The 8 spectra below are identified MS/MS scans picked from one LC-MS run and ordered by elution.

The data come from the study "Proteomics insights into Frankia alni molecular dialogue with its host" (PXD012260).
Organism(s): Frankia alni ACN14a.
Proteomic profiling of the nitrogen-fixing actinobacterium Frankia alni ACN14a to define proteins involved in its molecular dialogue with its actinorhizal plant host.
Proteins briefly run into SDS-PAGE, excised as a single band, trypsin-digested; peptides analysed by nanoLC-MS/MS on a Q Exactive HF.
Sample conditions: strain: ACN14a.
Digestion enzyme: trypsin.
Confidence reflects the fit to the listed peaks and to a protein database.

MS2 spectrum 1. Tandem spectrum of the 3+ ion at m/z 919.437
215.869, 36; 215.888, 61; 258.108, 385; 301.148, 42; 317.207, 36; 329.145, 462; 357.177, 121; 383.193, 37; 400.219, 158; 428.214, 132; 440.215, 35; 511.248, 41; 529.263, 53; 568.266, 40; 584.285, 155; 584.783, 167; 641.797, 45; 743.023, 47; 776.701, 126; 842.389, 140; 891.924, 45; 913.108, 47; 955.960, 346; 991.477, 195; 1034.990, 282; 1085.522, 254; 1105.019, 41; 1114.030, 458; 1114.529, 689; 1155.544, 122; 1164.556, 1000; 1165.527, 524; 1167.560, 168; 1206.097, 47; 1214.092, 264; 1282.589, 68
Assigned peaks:
1167.560	y12+
584.285	y12++
1282.589	y13+ +D
641.797	y13++
842.389	y17++
891.924	y18++ +V
955.960	y20++ +GA
991.477	y21++ +A
1034.990	y22++ +S
1085.522	y23++ +T
1114.030	y24++ +G
1164.556	y25++ +T
1214.092	y26++ +V
258.108	b3+ +AAD
329.145	b4+ +A
428.214	b5+ +V
529.263	b6+ +T
1105.019	y24-H2O++
511.248	b6-H2O+
568.266	b7-H2O+
301.148	a4+
400.219	a5+
913.108	parent-H2O+++
357.177	internal ADAV
584.783	y12++ M+1
1114.529	y24++ M+1
Match: AADAVTGTSAGAVTGKDDGAGEGRPSGSHR selected as M+1
Confidence: 90%
Explained intensity: 84% | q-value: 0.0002

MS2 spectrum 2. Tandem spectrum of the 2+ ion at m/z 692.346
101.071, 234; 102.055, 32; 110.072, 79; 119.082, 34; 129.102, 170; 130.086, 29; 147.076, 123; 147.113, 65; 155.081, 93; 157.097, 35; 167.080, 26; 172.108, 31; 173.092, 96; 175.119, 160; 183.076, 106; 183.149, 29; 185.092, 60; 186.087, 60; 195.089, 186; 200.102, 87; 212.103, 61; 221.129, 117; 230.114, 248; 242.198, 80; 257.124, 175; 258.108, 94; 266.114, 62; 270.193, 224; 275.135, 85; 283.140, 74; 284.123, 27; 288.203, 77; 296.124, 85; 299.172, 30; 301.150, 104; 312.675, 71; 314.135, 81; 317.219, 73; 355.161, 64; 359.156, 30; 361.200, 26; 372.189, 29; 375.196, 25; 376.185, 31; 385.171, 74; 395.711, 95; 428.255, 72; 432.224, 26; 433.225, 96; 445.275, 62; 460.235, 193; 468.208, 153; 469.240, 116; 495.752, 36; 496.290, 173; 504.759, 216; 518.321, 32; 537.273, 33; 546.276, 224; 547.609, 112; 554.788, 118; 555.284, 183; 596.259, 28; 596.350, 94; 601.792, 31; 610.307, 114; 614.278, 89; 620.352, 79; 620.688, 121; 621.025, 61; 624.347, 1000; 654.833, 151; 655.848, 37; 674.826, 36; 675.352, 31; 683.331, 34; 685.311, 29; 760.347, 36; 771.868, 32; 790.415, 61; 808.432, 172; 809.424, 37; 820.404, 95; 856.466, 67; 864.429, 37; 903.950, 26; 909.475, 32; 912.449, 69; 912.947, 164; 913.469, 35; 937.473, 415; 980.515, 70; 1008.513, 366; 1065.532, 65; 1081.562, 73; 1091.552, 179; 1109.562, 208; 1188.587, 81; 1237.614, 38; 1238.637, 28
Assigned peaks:
147.076	y2+ +AG
275.135	y3+ +Q
376.185	y4+ +T
760.347	y8+
270.193	b2+ +RL
496.290	b4+ +PE
624.347	b5+ +Q
361.200	b6++ +P
808.432	b7+ +S
937.473	b8+ +E
469.240	b8++
1008.513	b9+ +A
504.759	b9++
1109.562	b10+ +T
555.284	b10++
1237.614	b11+ +Q
654.833	b12++ +A
257.124	y3-H2O+
258.108	y3-NH3+
359.156	y4-NH3+
790.415	b7-H2O+
395.711	b7-H2O++
460.235	b8-H2O++
495.752	b9-H2O++
1091.552	b10-H2O+
546.276	b10-H2O++
610.307	b11-H2O++
242.198	a2+
596.350	a5+
909.475	a8+
980.515	a9+
1081.562	a10+
155.081	internal AT-H2O
157.097	internal PS-CO
167.080	internal PS-H2O
172.108	internal QA-CO
173.092	internal AT
185.092	internal PS
200.102	internal QA
212.103	internal TQ-H2O
230.114	internal TQ
283.140	internal ATQ-H2O
296.124	internal PSE-H2O
301.150	internal ATQ
314.135	internal PSE
355.161	internal PEQ
372.189	internal ATQA
385.171	internal PSEA
614.278	internal PSEATQ
101.071	immonium Q
102.055	immonium E
Match: RLPEQPSEATQAG
Confidence: 99%
Explained intensity: 67% | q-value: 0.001

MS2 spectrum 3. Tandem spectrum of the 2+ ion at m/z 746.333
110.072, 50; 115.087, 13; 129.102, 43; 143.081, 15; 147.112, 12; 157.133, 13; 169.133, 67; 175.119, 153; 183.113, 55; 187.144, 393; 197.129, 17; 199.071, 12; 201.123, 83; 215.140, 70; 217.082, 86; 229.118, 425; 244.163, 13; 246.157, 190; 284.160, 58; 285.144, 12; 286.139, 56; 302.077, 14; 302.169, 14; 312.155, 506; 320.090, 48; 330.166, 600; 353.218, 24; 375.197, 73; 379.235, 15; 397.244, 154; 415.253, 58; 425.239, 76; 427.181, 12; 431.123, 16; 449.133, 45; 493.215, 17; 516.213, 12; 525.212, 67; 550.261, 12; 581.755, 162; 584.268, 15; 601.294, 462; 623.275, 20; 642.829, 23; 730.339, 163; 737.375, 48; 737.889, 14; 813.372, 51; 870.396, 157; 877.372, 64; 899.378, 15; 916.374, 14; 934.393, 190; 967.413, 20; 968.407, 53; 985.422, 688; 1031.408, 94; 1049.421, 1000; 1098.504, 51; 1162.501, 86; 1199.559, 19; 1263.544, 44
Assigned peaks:
175.119	y1+ +R
246.157	y2+ +A
375.197	y3+ +E
601.294	y5+ +PE
730.339	y6+ +E
877.372	y7+ +M(+15.99)
934.393	y8+ +G
1049.421	y9+ +N(+0.98)
525.212	y9++
1162.501	y10+ +I
581.755	y10++
1263.544	y11+ +T
229.118	b2+ +LD
330.166	b3+ +T
584.268	y5-NH3+
813.372	y7-CH4SO+
870.396	y8-CH4SO+
916.374	y8-H2O+
985.422	y9-CH4SO+
1031.408	y9-H2O+
493.215	y9-CH4SO++
516.213	y9-H2O++
1098.504	y10-CH4SO+
1199.559	y11-CH4SO+
623.275	y11-H2O++
312.155	b3-H2O+
425.239	b4-H2O+
201.123	a2+
302.169	a3+
187.144	internal TI-CO
197.129	internal TI-H2O
199.071	internal DT-H2O
215.140	internal TI
217.082	internal DT
286.139	internal IN(+0.98)G
320.090	internal N(+0.98)GM(+15.99)
427.181	internal PEEA
449.133	internal N(+0.98)GM(+15.99)E
Match: LDTIN(+0.98)GM(+15.99)EPEEAR
Confidence: 99%
Explained intensity: 88% | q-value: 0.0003

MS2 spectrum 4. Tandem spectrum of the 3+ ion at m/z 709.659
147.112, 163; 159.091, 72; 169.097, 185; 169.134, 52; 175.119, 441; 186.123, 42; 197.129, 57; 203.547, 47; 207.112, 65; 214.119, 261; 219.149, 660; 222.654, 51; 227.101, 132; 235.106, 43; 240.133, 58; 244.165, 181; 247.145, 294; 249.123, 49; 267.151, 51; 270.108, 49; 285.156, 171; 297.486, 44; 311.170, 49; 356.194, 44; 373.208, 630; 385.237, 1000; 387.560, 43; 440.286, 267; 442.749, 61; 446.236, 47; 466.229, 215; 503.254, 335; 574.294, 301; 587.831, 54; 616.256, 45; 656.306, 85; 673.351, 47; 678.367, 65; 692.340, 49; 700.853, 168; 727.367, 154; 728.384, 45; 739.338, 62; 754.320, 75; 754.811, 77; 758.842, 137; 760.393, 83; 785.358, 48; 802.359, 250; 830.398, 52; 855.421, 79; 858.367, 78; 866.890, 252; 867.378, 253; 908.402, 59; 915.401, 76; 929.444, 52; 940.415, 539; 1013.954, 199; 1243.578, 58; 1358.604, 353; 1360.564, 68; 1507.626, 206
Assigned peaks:
147.112	y1+ +K
373.208	y3+ +PE
739.338	y6+ +HND
758.842	y12++
802.359	y13++ +S
866.890	y14++ +E
940.415	y15++ +F
1013.954	y16++ +F
247.145	b2+ +VF
858.367	y14-NH3++
219.149	a2+
Match: VFFESPTRMEYHNDPEK selected as M+1
Confidence: 99%
Explained intensity: 33% | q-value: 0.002

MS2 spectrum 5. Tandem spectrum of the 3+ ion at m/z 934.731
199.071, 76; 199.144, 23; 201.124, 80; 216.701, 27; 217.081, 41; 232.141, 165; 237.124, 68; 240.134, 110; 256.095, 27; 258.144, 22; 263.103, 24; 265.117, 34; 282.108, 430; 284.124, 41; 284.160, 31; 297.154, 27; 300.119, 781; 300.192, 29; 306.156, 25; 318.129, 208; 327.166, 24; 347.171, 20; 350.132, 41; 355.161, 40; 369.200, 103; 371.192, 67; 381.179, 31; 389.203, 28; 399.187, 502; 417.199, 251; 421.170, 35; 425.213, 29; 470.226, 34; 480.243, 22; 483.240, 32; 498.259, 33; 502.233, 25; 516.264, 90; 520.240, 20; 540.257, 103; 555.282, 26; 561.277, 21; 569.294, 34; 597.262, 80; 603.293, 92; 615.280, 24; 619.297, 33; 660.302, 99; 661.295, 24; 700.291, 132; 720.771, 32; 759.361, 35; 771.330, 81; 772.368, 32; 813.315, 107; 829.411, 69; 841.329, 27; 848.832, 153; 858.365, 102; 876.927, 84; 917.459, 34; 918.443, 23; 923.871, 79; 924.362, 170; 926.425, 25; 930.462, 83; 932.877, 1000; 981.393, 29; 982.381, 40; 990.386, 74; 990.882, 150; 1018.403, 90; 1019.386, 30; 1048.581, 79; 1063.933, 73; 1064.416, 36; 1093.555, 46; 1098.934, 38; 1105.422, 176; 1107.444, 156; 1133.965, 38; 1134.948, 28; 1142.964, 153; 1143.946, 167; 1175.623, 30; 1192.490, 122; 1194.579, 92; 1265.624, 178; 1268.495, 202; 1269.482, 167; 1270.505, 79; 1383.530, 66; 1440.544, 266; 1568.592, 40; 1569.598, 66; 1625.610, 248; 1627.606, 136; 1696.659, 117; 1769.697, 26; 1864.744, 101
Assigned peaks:
232.141	y2+ +GR
369.200	y3+ +H
483.240	y4+ +N
540.257	y5+ +G
700.291	y6+ +C(+57.02)
771.330	y7+ +A
858.365	y8+ +S
1018.403	y9+ +C(+57.02)
1105.422	y10+ +S
1268.495	y11+ +Y
1383.530	y12+ +D
1440.544	y13+ +G
720.771	y13++
1568.592	y14+ +Q
1625.610	y15+ +G
813.315	y15++
1696.659	y16+ +A
848.832	y16++
1864.744	y18+ +PA
932.877	y18++
990.386	y19++ +D
1063.933	y20++ +F
1107.444	y21++ +S
1142.964	y22++ +A
1192.490	y23++ +V
217.081	b2+ +DT
318.129	b3+ +T
417.199	b4+ +V
516.264	b5+ +V
841.329	y8-NH3+
421.170	y8-NH3++
923.871	y18-H2O++
924.362	y18-NH3++
981.393	y19-H2O++
1098.934	y21-NH3++
1133.965	y22-H2O++
199.071	b2-H2O+
300.119	b3-H2O+
399.187	b4-H2O+
498.259	b5-H2O+
569.294	b6-H2O+
389.203	a4+
199.144	internal VV
201.124	internal TV
240.134	internal PAA
258.144	internal VAS
263.103	internal FD
284.124	internal DPA
297.154	internal PAAG
300.192	internal TVV
350.132	internal SFD
355.161	internal DPAA
425.213	internal PAAGQ
990.882	y19++ M+1
1569.598	y14+ M+1
Match: DTTVVASFDPAAGQGDYSC(+57.02)SAC(+57.02)GNHGR selected as M+2
Confidence: 99%
Explained intensity: 72% | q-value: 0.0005

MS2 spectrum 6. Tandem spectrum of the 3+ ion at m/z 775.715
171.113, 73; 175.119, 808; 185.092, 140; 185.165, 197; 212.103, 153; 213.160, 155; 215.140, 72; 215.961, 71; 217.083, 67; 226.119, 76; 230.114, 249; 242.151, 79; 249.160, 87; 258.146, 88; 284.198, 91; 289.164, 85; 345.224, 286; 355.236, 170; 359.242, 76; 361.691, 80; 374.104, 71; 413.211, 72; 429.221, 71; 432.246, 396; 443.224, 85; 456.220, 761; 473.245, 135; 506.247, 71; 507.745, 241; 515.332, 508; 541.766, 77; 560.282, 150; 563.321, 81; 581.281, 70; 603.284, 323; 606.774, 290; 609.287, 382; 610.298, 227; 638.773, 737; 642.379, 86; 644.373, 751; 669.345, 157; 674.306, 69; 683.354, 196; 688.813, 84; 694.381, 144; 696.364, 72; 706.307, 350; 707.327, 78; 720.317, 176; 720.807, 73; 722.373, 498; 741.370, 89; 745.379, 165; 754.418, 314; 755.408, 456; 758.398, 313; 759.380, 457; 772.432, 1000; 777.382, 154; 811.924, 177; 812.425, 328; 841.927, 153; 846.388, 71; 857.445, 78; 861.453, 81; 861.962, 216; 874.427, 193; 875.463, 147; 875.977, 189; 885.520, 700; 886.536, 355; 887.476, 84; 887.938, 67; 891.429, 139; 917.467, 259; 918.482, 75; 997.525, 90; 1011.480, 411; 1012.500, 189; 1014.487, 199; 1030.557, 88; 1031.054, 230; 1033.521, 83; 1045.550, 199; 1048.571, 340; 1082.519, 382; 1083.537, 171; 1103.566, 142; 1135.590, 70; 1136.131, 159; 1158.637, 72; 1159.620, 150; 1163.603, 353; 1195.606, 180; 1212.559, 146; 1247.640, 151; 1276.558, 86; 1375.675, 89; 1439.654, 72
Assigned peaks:
175.119	y1+ +R
345.224	y3+ +GL
515.332	y5+ +GI
644.373	y6+ +E
772.432	y7+ +Q
885.520	y8+ +L
1048.571	y9+ +Y
1163.603	y10+ +D
609.287	b4+
722.373	b5+ +L
361.691	b5++
443.224	b6++ +Y
1014.487	b7+ +E
507.745	b7++
1276.558	b9+ +M(+15.99)D
638.773	b9++
720.317	b10++ +Y
754.418	y7-H2O+
755.408	y7-NH3+
1030.557	y9-H2O+
694.381	a5+
284.198	internal IGL
Match: WREHLYEM(+15.99)DYLQEGIGLR selected as M+1
Confidence: 99%
Explained intensity: 40% | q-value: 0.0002

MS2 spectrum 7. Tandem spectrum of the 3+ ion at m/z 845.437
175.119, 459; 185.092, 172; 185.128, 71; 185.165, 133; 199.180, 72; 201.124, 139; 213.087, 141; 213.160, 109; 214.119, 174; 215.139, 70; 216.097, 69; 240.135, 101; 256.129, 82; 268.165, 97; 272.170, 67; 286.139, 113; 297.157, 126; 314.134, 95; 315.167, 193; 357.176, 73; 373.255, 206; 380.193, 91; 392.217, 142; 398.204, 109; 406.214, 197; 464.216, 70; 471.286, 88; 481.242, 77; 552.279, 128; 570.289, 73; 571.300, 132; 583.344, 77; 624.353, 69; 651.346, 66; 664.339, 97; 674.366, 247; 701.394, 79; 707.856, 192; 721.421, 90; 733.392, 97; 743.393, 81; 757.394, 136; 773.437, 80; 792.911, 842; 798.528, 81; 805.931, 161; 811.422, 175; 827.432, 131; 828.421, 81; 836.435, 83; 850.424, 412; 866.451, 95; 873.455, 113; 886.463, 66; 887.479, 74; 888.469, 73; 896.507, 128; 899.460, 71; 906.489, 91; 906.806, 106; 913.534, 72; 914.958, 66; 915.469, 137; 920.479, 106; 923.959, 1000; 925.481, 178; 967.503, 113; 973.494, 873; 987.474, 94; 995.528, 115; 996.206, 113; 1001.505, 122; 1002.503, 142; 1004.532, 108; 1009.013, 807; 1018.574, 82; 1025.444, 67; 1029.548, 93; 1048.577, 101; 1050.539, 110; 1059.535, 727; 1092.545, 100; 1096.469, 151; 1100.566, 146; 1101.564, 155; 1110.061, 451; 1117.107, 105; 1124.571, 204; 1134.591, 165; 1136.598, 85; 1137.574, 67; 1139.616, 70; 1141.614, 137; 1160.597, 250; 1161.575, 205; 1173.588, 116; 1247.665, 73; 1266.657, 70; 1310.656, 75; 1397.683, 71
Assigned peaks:
175.119	y1+ +R
373.255	y3+ +VV
571.300	y10++
664.339	y11++ +W
707.856	y12++ +S
757.394	y13++ +V
792.911	y14++ +A
850.424	y15++ +D
923.959	y16++ +F
973.494	y17++ +V
1009.013	y18++ +A
1059.535	y19++ +T
1110.061	y20++ +T
214.119	b3+ +GGV
315.167	b4+ +T
827.432	y7-NH3+
1124.571	y10-NH3+
1310.656	y11-NH3+
1397.683	y12-NH3+
914.958	y16-H2O++
1050.539	y19-H2O++
297.157	b4-H2O+
398.204	b5-H2O+
570.289	b7-H2O+
1101.564	b12-H2O+
201.124	internal VT
286.139	internal DAV
Match: GGVTTTAVFDAVSWPEAAERDVVR selected as M+1
Confidence: 90%
Explained intensity: 51% | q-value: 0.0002

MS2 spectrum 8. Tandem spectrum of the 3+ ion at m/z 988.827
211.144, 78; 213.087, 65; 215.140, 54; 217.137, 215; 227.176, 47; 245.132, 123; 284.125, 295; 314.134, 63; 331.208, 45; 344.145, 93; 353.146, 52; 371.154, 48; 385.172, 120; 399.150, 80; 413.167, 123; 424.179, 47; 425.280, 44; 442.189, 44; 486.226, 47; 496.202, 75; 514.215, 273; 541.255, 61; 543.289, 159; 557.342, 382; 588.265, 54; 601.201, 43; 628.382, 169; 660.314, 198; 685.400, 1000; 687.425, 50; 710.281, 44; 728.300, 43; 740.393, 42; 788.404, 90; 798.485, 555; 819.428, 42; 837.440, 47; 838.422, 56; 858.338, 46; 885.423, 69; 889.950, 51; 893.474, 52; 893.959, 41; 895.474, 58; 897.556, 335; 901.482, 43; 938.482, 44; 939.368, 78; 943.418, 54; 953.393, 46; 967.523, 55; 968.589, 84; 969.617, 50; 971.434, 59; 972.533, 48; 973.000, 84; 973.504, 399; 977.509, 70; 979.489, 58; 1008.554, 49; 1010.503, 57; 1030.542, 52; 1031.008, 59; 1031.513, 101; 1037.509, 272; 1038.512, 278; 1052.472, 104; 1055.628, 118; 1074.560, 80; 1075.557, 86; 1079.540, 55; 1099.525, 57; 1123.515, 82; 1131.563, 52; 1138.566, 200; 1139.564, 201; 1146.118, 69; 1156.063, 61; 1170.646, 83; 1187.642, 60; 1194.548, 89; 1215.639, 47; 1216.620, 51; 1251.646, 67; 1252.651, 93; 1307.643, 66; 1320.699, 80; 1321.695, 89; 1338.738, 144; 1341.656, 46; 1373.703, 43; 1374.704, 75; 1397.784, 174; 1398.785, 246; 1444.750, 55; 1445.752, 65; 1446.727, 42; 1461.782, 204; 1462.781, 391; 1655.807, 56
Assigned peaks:
557.342	y5+
628.382	y6+ +A
685.400	y7+ +G
798.485	y8+ +L
897.556	y9+ +V
968.589	y10+ +A
1055.628	y11+ +S
1170.646	y12+ +D
1338.738	y14+ +PA
1655.807	y17+ +SDD
710.281	b6+
1052.472	b9+ +TQI
1123.515	b10+ +A
1194.548	b11+ +A
1307.643	b12+ +L
1321.695	y14-NH3+
284.125	internal DPA
371.154	internal PADS
399.150	internal DDPA
Match: AVDC(+57.02)YTTQIAALSDDPADSAVLGAPTLAR selected as M+2
Confidence: 99%
Explained intensity: 34% | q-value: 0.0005